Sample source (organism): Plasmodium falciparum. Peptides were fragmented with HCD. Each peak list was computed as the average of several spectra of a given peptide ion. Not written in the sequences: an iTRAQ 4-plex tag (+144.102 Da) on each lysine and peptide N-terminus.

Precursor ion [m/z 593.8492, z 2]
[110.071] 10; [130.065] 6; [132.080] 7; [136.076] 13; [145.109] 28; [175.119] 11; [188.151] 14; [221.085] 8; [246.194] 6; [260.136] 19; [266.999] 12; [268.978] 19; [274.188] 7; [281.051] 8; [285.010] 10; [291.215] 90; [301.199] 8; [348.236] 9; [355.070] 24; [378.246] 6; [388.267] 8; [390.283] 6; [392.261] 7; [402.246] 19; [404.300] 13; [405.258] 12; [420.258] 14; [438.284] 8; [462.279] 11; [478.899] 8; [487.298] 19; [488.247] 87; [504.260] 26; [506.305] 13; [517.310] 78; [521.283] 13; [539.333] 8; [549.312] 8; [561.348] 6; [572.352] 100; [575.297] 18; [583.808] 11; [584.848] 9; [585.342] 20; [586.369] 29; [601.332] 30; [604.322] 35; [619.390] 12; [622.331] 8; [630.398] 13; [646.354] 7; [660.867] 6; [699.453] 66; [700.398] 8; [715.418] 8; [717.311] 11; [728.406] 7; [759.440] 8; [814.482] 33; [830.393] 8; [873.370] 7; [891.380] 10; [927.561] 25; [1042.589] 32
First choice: DIDLVNVVR
Estimated probability: 99%
Formula: C49[13C]3H91N14[15N]O16; Share of listed intensity explained: 33%; Bonds covered: 7 of 8; Order not fixed by the main ion series: N6-V7
Peak annotations: 145.109 is intact tag; 175.119 is y_1; 260.136 is b_1; 274.188 is y_2; 487.298 is y_4; 488.247 is b_3; 584.848 is precursor-H2O^2+; 585.342 is precursor-NH3^2+; 586.369 is y_5; 601.332 is b_4; 699.453 is y_6; 700.398 is b_5; 814.482 is y_7; 927.561 is y_8